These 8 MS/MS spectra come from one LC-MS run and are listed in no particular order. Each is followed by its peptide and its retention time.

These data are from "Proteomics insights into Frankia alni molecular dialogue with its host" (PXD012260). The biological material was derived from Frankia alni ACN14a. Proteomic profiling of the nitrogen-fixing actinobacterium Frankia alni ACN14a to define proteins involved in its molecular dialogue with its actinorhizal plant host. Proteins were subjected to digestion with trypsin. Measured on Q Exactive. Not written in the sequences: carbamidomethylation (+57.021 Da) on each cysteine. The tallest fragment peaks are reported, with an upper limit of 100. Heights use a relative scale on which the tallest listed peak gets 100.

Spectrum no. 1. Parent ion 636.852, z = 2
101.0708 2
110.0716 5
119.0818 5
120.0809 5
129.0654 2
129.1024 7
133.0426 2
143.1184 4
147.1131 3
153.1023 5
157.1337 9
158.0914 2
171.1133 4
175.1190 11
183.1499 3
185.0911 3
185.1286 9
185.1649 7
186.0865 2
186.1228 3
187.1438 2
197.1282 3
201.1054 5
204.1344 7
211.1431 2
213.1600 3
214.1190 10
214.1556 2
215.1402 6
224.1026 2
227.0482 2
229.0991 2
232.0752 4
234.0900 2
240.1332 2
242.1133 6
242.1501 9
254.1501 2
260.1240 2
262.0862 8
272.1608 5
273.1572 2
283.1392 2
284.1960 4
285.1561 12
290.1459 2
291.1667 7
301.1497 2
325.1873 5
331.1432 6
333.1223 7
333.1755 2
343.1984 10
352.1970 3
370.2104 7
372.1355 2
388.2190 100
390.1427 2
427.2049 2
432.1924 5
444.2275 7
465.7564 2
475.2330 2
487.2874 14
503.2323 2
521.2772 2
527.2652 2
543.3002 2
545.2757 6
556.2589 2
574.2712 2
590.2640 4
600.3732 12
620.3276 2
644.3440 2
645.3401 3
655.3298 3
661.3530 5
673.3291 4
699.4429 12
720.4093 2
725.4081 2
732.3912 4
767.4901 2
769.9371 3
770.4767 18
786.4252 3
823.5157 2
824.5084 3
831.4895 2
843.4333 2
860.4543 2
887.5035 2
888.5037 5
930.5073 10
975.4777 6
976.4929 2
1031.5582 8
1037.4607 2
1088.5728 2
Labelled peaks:
mz,ion
388.2190,y4
770.4767,y8
487.2874,y5
600.3732,y6
699.4429,y7
930.5073,y9
343.1984,b4
242.1501,b3
262.0862,TC internal
1031.5582,y10
204.1344,y2
370.2104,y4-H2O
333.1223,TCA internal
444.2275,CAVL internal
185.1649,VL-CO internal
291.1667,y3
129.1024,y1-H2O
215.1402,IT internal
242.1133,PSG internal
331.1432,CAV internal
325.1873,b4-H2O
432.1924,GITC internal
272.1608,GIT internal
232.0752,CA internal
284.1960,AVL internal
673.3291,b7
171.1133,GI internal
143.1184,GI-CO internal
197.1282,VP internal
147.1131,y1
213.1600,VL internal
645.3401,a7
655.3298,b7-H2O
185.0911,PS internal
186.1228,y2-H2O
786.4252,b8
129.0654,b2
187.1438,IT-CO internal
133.0426,C(cam) immonium
254.1501,GIT-H2O internal
214.1556,a3
273.1572,y3-H2O
234.0900,TC-CO internal
556.2589,b6-H2O
475.2330,a5
574.2712,b6
224.1026,PSG-H2O internal
101.0708,a2
503.2323,b5
465.7564,y9²⁺
Candidate: AGITCAVLVPSGK, confident, 99%
Likely interfering peptide: ALLDQAGASLGEK, 2+, precursor 636.84. Ions: b2 185.1286, y3 333.1755, y7 661.3530, y8 732.3912, y10 975.4777
Elution time: 41.1 minutes

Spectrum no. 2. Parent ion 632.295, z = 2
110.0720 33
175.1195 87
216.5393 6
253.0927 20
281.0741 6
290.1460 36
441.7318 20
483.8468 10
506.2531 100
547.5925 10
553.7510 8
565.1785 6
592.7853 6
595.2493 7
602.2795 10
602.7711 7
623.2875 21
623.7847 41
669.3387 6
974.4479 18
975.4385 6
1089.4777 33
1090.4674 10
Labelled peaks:
mz,ion
506.2531,y8²⁺
175.1195,y1
623.7847,p-NH3²⁺
290.1460,y2
1089.4777,b9
110.0720,H immonium
623.2875,p-H2O²⁺
253.0927,b2
441.7318,y7²⁺
974.4479,b8
669.3387,y5
Candidate: HDEGRHLEDR, confident, 99%
Elution time: 4.3 minutes

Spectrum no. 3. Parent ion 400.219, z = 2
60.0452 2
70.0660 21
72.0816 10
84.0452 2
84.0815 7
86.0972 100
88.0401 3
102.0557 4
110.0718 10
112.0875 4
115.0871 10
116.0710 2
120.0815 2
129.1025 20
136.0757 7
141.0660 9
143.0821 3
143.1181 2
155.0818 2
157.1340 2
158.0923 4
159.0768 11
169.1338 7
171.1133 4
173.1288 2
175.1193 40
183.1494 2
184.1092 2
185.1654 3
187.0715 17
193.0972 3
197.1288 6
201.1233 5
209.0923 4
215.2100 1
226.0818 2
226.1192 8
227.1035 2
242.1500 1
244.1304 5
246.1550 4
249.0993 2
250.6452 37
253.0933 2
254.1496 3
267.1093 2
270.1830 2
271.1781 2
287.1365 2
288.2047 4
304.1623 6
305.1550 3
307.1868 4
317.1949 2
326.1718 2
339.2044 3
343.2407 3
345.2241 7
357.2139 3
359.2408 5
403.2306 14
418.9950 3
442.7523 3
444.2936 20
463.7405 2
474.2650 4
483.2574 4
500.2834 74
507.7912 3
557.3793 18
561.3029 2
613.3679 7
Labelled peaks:
mz,ion
86.0972,L/I immonium
500.2834,y4
175.1193,y1
250.6452,y4²⁺
70.0660,P immonium
187.0715,b2
403.2306,y3
159.0768,a2
72.0816,V immonium
169.1338,PV-CO internal
613.3679,y5
197.1288,PV internal
304.1623,y2
483.2574,y4-NH3
112.0875,R-NH3 immonium
158.0923,y1-NH3
102.0557,E immonium
307.1868,y5²⁺
88.0401,D immonium
326.1718,DLP internal
287.1365,y2-NH3
84.0452,E-H2O immonium
Candidate: ADLPVER, confident, 99%
Elution time: 23.9 minutes

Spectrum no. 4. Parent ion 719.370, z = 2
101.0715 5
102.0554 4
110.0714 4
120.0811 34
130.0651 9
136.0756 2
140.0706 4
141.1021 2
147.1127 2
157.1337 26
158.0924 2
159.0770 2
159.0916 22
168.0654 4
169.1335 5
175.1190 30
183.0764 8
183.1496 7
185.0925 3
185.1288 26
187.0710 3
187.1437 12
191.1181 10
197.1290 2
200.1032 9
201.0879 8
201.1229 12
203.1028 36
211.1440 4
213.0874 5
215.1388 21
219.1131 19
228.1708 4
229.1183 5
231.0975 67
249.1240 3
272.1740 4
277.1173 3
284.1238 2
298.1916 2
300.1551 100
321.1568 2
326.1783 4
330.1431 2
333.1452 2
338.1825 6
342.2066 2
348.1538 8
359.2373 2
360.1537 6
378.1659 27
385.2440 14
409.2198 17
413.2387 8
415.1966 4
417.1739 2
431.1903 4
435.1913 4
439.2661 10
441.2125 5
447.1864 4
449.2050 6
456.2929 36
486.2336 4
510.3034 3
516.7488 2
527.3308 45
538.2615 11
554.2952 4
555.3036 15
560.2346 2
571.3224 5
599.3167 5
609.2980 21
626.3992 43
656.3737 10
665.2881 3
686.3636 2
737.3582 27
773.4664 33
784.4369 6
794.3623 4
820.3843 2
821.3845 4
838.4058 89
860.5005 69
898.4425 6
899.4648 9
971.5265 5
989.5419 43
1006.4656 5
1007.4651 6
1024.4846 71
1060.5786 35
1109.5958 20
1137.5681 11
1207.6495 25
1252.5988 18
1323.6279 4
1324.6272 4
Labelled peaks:
mz,ion
860.5005,y8
231.0975,b2
527.3308,y5
989.5419,y9
626.3992,y6
456.2929,y4
203.1028,a2
1060.5786,y10
120.0811,F immonium
773.4664,y7
175.1190,y1
378.1659,b3
185.1288,AI internal
157.1337,AI-CO internal
1207.6495,y11
219.1131,FA internal
191.1181,FA-CO internal
439.2661,y4-NH3
348.1538,EFA internal
183.0764,AE-H2O internal
201.0879,AE internal
449.2050,b4
360.1537,b3-H2O
971.5265,y9-H2O
213.0874,b2-H2O
431.1903,b4-H2O
102.0554,E immonium
249.1240,EF-CO internal
277.1173,EF internal
510.3034,y5-NH3
330.1431,EFA-H2O internal
359.2373,y3
560.2346,b5-H2O
158.0924,y1-NH3
Candidate: TEFAESFVAPAIR, confident, 99%
Likely interfering peptide: TLIPLDQPAELAR, 2+, precursor 718.91. Ions: b2 215.1388, y6 656.3737, y7 784.4369, y8 899.4648, y10 1109.5958
Elution time: 52.4 minutes

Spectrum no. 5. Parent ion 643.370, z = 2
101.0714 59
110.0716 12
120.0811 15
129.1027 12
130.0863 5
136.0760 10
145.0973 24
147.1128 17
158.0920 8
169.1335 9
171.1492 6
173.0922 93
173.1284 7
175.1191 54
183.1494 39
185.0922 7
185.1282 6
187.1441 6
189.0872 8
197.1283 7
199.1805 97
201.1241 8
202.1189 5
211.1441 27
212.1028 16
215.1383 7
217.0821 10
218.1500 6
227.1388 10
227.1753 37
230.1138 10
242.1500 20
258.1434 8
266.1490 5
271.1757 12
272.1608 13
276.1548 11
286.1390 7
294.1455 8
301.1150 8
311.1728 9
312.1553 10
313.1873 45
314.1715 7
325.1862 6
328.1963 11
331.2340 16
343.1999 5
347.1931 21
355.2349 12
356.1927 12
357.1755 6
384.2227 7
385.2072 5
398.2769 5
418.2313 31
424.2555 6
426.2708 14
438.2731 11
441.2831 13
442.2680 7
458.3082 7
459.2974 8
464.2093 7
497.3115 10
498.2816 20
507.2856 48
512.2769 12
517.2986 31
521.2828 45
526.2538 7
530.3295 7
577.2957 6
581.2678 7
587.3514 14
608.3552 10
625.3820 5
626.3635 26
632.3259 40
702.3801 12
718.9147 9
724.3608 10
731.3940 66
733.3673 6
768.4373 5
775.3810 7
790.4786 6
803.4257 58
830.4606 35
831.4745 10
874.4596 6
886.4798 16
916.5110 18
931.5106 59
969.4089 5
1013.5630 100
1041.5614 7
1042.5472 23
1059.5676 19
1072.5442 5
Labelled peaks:
mz,ion
199.1805,a2
731.3940,y7
931.5106,y9
101.0714,Q immonium
521.2828,y10-H2O²⁺
632.3259,y6
227.1753,b2
830.4606,y8
418.2313,y4
517.2986,y5
1042.5472,y10-NH3
347.1931,y3
242.1500,VAA internal
1059.5676,y10
147.1128,y1
355.2349,b3
129.1027,y1-H2O
438.2731,b4-H2O
276.1548,y2
258.1434,y2-H2O
286.1390,DVA internal
314.1715,VVD internal
1041.5614,y10-H2O
442.2680,LQTV internal
357.1755,DVAA internal
325.1862,LQT-H2O internal
130.0863,y1-NH3
343.1999,LQT internal
385.2072,VDVA internal
Candidate: LLQTVVDVAAEK, confident, 99%
Likely interfering peptide: TAVPLTDEVIAR, 2+, precursor 642.86. Ions: b2 173.0922, y1 175.1191, b3 272.1608, y4 458.3082, y5 587.3514, y6 702.3801, y7 803.4257, y8 916.5110, y9 1013.5630
Elution time: 44.0 minutes

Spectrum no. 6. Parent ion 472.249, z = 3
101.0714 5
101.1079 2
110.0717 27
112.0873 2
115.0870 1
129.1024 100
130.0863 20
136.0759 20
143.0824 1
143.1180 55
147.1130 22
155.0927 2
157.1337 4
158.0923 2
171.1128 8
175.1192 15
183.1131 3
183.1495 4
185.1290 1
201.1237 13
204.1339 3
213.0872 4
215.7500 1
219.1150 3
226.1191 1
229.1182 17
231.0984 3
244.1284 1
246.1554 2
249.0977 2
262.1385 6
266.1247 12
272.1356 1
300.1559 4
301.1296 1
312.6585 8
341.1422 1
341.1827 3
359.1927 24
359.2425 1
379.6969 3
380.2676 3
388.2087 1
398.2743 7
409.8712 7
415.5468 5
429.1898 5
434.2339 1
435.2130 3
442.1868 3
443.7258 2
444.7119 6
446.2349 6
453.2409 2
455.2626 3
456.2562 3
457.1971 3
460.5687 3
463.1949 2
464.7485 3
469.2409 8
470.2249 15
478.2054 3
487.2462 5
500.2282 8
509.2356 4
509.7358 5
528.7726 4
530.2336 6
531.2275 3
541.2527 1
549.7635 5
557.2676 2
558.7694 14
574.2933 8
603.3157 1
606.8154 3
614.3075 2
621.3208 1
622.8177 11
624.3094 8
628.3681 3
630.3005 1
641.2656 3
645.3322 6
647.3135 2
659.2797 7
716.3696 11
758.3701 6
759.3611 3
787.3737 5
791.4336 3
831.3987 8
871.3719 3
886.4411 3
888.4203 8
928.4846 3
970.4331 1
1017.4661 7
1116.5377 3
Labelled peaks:
mz,ion
129.1024,y1-H2O
143.1180,a2
110.0717,H immonium
359.1927,y3
147.1130,y1
136.0759,Y immonium
130.0863,y1-NH3
229.1182,VE internal
470.2249,y4-NH3
558.7694,y9²⁺
201.1237,VE-CO internal
266.1247,HQ internal
622.8177,y10²⁺
624.3094,y5
312.6585,y5²⁺
500.2282,y8-H2O²⁺
469.2409,y4-H2O
171.1128,b2
888.4203,y7
1017.4661,y8
398.2743,b4
444.7119,y7²⁺
530.2336,TYHQ internal
262.1385,y2
549.7635,y9-H2O²⁺
787.3737,y6
415.5468,y10³⁺
101.0714,Q immonium
487.2462,y4
509.7358,y8²⁺ 13C
429.1898,YHQ internal
509.2356,y8²⁺
213.0872,PD internal
528.7726,b9²⁺
231.0984,ET internal
791.4336,b7
341.1827,y3-H2O
1116.5377,y9
628.3681,b6
478.2054,HQPD internal
928.4846,b8
380.2676,b4-H2O
464.7485,b8²⁺
614.3075,y10-NH3²⁺
453.2409,y11³⁺
101.1079,K immonium
301.1296,YH internal
244.1284,y4²⁺
226.1191,QP internal
Candidate: GLKVETYHQPDK, confident, 99%
Elution time: 16.8 minutes

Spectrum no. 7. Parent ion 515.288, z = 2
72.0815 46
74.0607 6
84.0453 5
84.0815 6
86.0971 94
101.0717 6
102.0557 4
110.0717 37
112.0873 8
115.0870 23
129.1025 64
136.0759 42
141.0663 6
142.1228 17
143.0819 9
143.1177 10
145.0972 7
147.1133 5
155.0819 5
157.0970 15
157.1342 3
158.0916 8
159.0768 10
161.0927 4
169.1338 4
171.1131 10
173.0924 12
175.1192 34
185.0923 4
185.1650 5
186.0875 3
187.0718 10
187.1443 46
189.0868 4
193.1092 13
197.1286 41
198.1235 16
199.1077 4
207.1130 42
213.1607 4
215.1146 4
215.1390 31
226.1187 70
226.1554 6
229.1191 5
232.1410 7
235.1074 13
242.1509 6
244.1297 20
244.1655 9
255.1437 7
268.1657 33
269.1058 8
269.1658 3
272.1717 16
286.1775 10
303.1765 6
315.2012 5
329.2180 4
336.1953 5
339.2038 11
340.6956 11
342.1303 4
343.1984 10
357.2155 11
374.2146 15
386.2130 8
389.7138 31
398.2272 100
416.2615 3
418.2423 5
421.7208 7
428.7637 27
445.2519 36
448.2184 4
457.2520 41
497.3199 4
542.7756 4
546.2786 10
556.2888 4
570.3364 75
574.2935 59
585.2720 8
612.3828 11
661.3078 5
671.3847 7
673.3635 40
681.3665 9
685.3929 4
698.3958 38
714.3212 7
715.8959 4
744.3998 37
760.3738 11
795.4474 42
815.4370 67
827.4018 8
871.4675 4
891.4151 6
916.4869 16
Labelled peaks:
mz,ion
86.0971,L/I immonium
226.1187,TAA-H2O internal
815.4370,y9
574.2935,y6
72.0815,V immonium
187.1443,a2
197.1286,b2-H2O
673.3635,y7
744.3998,y8
445.2519,y5
175.1192,y1
268.1657,b3-H2O
215.1390,b2
244.1297,TAA internal
916.4869,y10
374.2146,y4
339.2038,b4-H2O
357.2155,b4
286.1775,b3
343.1984,TAAV internal
158.0916,y1-NH3
112.0873,R-NH3 immonium
232.1410,y2
303.1765,y3
74.0607,T immonium
242.1509,AAV internal
84.0453,E-H2O immonium
556.2888,y6-H2O
329.2180,a4
102.0557,E immonium
215.1146,y2-NH3
Candidate: ITAAVEAAAGR, confident, 99%
Likely interfering peptide: HMVDAGWGR, 2+, precursor 514.74. Ions: b2 269.1058, y5 546.2786, y6 661.3078, y7 760.3738, y8 891.4151
Elution time: 24.2 minutes

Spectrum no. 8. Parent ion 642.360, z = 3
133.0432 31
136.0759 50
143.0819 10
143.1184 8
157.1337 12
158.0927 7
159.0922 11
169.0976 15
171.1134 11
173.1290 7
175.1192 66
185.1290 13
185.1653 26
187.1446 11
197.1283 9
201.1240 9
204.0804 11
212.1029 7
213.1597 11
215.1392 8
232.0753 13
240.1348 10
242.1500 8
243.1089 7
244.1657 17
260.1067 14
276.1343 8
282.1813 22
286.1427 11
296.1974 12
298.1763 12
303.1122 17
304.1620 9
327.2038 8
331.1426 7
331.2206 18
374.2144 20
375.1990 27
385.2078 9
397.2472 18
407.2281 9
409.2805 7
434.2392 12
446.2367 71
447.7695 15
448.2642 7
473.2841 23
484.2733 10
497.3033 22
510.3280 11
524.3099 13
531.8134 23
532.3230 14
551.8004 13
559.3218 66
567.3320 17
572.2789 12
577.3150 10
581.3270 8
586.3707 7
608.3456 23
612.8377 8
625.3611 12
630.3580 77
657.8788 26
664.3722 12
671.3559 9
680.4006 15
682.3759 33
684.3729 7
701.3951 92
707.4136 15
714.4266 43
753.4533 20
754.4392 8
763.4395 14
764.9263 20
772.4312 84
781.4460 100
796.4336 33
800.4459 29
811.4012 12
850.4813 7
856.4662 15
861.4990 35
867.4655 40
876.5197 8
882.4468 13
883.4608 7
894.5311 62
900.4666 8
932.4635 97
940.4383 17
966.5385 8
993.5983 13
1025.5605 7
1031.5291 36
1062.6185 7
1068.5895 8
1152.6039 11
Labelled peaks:
mz,ion
781.4460,b8
932.4635,y9
701.3951,y7
772.4312,y8
630.3580,y6
446.2367,y4
175.1192,y1
559.3218,y5
894.5311,b9
1031.5291,y10
682.3759,b7
133.0432,C(cam) immonium
375.1990,y3
185.1653,VL-CO internal
753.4533,a8
397.2472,b4
303.1122,CAA internal
763.4395,b8-H2O
260.1067,VC internal
993.5983,b10
524.3099,PVVLD internal
232.0753,CA internal
296.1974,PVV internal
298.1763,b3
625.3611,b6
664.3722,b7-H2O
204.0804,CA-CO internal
171.1134,a2
213.1597,VL internal
286.1427,LDG internal
510.3280,b5
143.0819,AA internal
304.1620,y2
385.2078,VLDG internal
197.1283,PV internal
876.5197,b9-H2O
581.3270,PVVLDG internal
327.2038,AAAL internal
158.0927,y1-NH3
409.2805,PVVL internal
684.3729,y7-NH3
331.1426,VCA internal
Candidate: TPVVLDGVIVCAAALAAER, fairly confident, 90%
Likely interfering peptide: LAGMQAVQTYFAGLVAQR, 3+, precursor 642.01. Ions: b2 185.1290, b3 242.1500, y3 374.2144, y4 473.2841, y5 586.3707, b7 671.3559, y7 714.4266, y8 861.4990, b9 900.4666
Elution time: 59.1 minutes